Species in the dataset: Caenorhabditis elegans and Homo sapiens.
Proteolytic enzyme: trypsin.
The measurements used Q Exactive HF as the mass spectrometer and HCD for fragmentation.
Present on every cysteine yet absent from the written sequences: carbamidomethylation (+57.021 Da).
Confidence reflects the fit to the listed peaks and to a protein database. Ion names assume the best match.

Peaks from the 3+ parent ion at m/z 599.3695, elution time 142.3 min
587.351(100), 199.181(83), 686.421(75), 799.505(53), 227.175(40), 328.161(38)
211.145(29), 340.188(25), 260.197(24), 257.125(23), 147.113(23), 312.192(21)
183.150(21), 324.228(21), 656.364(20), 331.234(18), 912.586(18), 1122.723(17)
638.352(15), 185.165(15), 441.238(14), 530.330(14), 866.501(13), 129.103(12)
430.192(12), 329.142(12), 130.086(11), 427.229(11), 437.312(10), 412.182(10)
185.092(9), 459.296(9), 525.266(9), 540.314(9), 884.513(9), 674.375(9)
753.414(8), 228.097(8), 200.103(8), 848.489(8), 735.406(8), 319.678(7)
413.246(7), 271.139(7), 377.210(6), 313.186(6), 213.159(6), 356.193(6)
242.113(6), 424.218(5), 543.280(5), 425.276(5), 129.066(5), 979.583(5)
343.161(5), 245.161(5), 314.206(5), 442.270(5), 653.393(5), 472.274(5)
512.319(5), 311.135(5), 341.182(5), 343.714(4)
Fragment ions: y1 +K 147.113 | y2 +L 260.197 | y3 +A 331.234 | y4 +Q 459.296 | y5 +A 530.330 | y6 +G 587.351 | y7 +V 686.421 | y7^2 343.714 | y8 +I 799.505 | y9 +I 912.586 | y11 +PL 1122.723 | b2 +IL 227.175 | b3 +S 314.206 | b5 +SA 472.274 | b7 +TT 674.375 | b9 +PL 884.513 | y1-H2O 129.103 | y1-NH3 130.086 | y4-NH3 442.270 | b7-H2O 656.364 | b8-H2O 753.414 | b9-H2O 866.501 | b10-H2O 979.583 | a2 199.181 | GA internal 129.066 | PL-CO internal 183.150 | IV-CO internal 185.165 | AQ internal 200.103 | PL internal 211.145 | IV internal 213.159 | GAQ internal 257.125 | AQA internal 271.139 | TPL internal 312.192 | QAL internal 313.186 | PLI internal 324.228 | GAQA internal 328.161 | VGAQ internal 356.193 | TPLI internal 425.276 | PLII internal 437.312
Top hit: ILSSATTPLIIVGAQALK
Match probability: 99%
Could also be: nothing close
Modifications: none
Elemental formula: C82H146N20O24
Calculated monoisotopic mass: 1795.0819 Da
Bonds covered: 13 of 17
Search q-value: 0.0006
From protein: NADH-ubiquinone oxidoreductase 75 kDa subunit, mitochondrial (nuo-5, Q9N4Y8)
Observed mass: 1795.087 Da
Residues the ladder does not order: S4-A5, P8-L9